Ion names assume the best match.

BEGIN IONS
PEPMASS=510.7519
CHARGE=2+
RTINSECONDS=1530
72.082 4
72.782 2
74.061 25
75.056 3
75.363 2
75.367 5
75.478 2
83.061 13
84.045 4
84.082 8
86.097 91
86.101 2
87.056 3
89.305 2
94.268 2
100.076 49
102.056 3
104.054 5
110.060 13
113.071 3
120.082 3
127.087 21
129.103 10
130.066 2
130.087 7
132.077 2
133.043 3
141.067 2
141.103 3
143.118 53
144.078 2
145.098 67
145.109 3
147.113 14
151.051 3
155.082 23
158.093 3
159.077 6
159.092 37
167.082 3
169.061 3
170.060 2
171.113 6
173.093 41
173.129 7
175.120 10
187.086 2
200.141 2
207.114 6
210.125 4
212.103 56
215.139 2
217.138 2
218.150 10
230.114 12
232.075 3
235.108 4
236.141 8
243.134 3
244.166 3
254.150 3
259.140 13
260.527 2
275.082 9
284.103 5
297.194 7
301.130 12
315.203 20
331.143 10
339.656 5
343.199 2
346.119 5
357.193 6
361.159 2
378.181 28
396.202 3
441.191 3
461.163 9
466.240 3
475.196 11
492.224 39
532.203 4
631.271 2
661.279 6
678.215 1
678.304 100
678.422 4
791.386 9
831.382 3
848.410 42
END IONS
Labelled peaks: y1 at 147.113, y2 at 218.150, y3 at 378.181, y4 at 492.224, y5 at 678.304, y5^2 at 339.656, y6 at 791.386, y6^2 at 396.202, y7 at 848.410, b2 at 173.093, b3 at 230.114, b4 at 343.199, y1-H2O at 129.103, y1-NH3 at 130.087, y2-H2O at 200.141, y3-NH3 at 361.159, y4-NH3 at 475.196, y5-NH3 at 661.279, y5-NH3^2 at 331.143, y7-NH3 at 831.382, b2-H2O at 155.082, b3-H2O at 212.103, a2 at 145.098, a4 at 315.203, int TG-H2O at 141.067, int GI-CO at 143.118, int TG at 159.077, int GI at 171.113, int C[+57.0215]A at 232.075, int NC[+57.0215] at 275.082, int WN at 301.130, int NC[+57.0215]A at 346.119, int GIW at 357.193, int WNC[+57.0215] at 461.163, immonium T at 74.061, immonium K-NH3 at 84.082, immonium L/I at 86.097, immonium N at 87.056, immonium C(cam) at 133.043, immonium W at 159.092
Candidates, best first:
* ATGIWNC[+57.0215]AK, secure, 99%
Modifications: carbamidomethylation on C7
Elemental formula: C44H69N13O13S
Calculated monoisotopic mass: 1019.4859 Da
Mass error: +3.3 ppm
Intensity explained: 75%
Cleavages seen: 7 of 8
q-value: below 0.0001
Neutral mass: 1019.489 Da
Order not fixed by the main ion series: A1-T2

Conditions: Cleavage enzyme: trypsin. Fragment ions were generated by HCD.